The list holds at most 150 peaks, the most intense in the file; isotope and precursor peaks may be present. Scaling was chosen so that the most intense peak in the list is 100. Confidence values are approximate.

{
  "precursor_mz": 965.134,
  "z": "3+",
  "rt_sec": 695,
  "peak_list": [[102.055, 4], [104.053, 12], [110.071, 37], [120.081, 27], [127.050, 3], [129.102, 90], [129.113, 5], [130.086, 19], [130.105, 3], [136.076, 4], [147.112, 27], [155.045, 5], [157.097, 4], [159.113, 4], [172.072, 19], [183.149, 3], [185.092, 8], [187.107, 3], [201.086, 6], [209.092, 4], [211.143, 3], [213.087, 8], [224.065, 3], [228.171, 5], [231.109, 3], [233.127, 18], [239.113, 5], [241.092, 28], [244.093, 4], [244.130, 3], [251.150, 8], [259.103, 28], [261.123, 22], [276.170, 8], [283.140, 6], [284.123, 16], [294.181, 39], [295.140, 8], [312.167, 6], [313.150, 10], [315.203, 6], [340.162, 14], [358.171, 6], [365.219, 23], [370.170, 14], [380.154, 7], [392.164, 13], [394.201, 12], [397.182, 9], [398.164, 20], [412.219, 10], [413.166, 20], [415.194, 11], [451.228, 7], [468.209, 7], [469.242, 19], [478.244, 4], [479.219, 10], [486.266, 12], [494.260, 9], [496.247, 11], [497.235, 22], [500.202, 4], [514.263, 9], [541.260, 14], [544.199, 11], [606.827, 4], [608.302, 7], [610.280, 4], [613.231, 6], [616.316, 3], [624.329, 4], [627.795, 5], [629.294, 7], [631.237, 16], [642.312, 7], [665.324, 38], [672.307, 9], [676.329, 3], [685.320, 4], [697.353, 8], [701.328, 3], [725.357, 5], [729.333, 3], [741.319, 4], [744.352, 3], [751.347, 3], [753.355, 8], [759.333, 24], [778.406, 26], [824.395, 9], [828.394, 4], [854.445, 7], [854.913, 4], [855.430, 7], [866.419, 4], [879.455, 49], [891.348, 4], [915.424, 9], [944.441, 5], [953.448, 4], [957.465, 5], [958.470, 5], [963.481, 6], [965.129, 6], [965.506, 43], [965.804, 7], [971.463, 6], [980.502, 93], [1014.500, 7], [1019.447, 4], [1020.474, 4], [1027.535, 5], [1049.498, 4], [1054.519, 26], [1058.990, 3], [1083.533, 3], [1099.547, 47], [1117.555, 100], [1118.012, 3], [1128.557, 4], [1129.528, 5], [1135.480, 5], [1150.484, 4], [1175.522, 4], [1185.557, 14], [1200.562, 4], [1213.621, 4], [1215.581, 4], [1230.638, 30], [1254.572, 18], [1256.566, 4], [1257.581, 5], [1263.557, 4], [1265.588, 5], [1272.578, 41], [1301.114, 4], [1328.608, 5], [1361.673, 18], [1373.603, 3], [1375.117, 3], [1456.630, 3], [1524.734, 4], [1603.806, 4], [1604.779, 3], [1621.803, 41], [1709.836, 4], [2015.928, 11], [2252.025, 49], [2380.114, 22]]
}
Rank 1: GNSVGVKPDAEMSPYMLHTTLGNEAFK
Match probability: 99%
Other contenders: nothing close
PTMs: none
Molecular formula: C126H197N33O41S2
Calculated monoisotopic mass: 2892.3786 Da
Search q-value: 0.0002
Observed mass: 2892.380 Da
Stretches of unproven order: G1-N2, P8-D9, A10-E11
Marked peaks: y10+ 1117.555 | y9+ 980.502 | y1-H2O+ 129.102 | y8+ 879.455 | y20+ 2252.025 | y10-H2O+ 1099.547 | y14+ 1621.803 | b13+ 1272.578 | y2+ 294.181 | y6+ 665.324 | H immonium 110.071 | y11+ 1230.638 | b3+ 259.103 | b3-H2O+ 241.092 | F immonium 120.081 | y1+ 147.112 | b11+ 1054.519 | y7+ 778.406 | y3+ 365.219 | b6-NH3+ 497.235 | int. PY 261.123 | y21+ 2380.114 | int. PDAE 413.166 | b5-NH3+ 398.164 | y1-NH3+ 130.086 | b2+ 172.072 | b13-H2O+ 1254.572 | int. PY-CO 233.127 | y12+ 1361.673 | int. PDA 284.123 | int. PDAEMS 631.237 | b12+ 1185.557 | b4-H2O+ 340.162 | int. PYM 392.164 | M immonium 104.053 | a6+ 486.266 | b6-H2O+ 496.247 | b5+ 415.194 | int. KPDA 412.219 | b5-H2O+ 397.182 | b6+ 514.263 | y4+ 494.260 | y2-H2O+ 276.170 | int. LH 251.150 | int. PD 213.087 | int. SP 185.092 | y5+ 608.302 | b9+ 854.445 | b4+ 358.171 | precursor+++ 965.129 | int. AE 201.086 | y9-NH3+ 963.481 | int. HT 239.113 | int. VK 228.171 | b2-NH3+ 155.045 | b13-H2O++ 627.795 | b14++ 685.320 | b24-NH3++ 1256.566 | y14-H2O+ 1603.806 | y11-NH3+ 1213.621 | int. NE 244.093 | y15++ 854.913 | Y immonium 136.076 | y11-H2O++ 606.827 | int. VG 157.097 | y13+ 1524.734 | int. SV-CO 159.113 | b23++ 1200.562 | y18++ 1020.474 | b20-H2O++ 1049.498 | E immonium 102.055 | int. SVG 244.130 | y14-NH3+ 1604.779 | int. SV 187.107 | y1-H2O+ M+1 130.105 | b14-H2O++ 676.329 | y20-NH3++ 1118.012 | a3+ 231.109

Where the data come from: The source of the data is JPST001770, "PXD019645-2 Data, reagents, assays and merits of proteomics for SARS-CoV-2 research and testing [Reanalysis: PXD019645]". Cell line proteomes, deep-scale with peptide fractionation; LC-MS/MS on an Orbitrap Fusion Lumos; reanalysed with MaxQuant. Digestion of the proteins employed trypsin. Tandem mass spectra were obtained on Orbitrap Fusion Lumos.